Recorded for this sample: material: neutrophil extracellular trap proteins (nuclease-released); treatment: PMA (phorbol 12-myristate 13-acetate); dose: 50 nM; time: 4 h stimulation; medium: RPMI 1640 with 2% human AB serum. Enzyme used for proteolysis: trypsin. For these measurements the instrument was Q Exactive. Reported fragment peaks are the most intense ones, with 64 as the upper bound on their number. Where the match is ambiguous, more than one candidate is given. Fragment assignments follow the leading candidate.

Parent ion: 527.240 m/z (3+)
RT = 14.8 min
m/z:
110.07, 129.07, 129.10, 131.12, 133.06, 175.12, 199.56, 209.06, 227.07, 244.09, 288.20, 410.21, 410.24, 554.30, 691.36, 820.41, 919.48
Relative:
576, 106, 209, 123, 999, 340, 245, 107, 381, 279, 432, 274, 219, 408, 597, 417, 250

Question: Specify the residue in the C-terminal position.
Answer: It is arginine (R).

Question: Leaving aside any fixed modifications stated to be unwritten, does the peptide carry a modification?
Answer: No.

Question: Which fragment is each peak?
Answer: 175.12 y1 +R; 288.20 y2 +L; 554.30 y4 +HE; 691.36 y5 +H; 820.41 y6 +E; 919.48 y7 +V; 244.09 b2 +DQ; 227.07 b2-NH3; 110.07 Imm-H

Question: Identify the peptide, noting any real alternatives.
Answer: DQDGSGTVEHHELR (confidence 99%)

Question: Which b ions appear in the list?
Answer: b2.

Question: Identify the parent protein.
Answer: Grancalcin (GCA, P28676), residues 132 to 145.

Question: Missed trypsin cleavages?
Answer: No.

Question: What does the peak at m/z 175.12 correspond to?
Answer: The ion y1 gives the peak at m/z 175.12; it corresponds to the last residue (R), charge 1+.